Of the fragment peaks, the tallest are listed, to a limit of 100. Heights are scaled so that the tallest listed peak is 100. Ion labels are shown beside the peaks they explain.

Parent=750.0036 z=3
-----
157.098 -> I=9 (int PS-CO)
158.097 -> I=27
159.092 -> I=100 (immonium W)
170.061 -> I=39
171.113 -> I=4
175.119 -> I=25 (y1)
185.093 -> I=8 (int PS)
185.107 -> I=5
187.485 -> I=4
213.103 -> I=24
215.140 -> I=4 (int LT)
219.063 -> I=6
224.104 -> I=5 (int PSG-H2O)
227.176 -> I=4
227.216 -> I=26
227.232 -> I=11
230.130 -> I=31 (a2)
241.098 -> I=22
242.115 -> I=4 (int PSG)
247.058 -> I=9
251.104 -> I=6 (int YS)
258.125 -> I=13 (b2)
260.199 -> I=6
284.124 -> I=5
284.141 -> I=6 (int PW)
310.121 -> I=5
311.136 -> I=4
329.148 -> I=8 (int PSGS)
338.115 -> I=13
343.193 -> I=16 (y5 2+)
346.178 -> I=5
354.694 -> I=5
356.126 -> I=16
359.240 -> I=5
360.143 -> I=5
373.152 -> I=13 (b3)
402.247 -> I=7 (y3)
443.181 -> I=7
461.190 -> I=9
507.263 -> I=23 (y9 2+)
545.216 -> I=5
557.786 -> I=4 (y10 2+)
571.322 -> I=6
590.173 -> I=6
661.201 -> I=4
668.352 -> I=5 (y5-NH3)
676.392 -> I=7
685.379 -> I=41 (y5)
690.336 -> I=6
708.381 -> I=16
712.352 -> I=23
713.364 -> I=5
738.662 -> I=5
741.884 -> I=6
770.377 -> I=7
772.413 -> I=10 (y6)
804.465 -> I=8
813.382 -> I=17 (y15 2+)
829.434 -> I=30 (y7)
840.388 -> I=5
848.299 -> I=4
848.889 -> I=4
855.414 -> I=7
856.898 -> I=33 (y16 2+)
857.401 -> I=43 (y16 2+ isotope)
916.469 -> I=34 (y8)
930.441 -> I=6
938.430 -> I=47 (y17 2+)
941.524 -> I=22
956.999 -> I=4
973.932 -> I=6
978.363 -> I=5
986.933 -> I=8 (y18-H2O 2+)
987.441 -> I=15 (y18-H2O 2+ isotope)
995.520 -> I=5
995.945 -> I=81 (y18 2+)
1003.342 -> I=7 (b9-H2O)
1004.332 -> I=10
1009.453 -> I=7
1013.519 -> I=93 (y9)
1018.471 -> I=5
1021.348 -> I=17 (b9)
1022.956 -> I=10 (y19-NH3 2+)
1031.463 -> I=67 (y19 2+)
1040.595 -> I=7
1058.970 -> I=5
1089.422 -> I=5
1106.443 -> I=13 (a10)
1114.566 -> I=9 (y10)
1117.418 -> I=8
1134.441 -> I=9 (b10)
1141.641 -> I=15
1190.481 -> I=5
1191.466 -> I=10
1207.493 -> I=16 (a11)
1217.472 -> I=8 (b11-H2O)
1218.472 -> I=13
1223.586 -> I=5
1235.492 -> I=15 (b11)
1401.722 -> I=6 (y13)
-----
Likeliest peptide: WADYSSDSSLTPSGSPWVQR plus a sodium ion in place of a proton (+21.982 Da), site not determined, probability 90%
Protein's organism: Danio rerio

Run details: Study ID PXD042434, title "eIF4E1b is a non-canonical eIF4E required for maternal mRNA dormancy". Sample source (organism): Danio rerio. Proteins were cut into peptides with trypsin. Frag. method: HCD.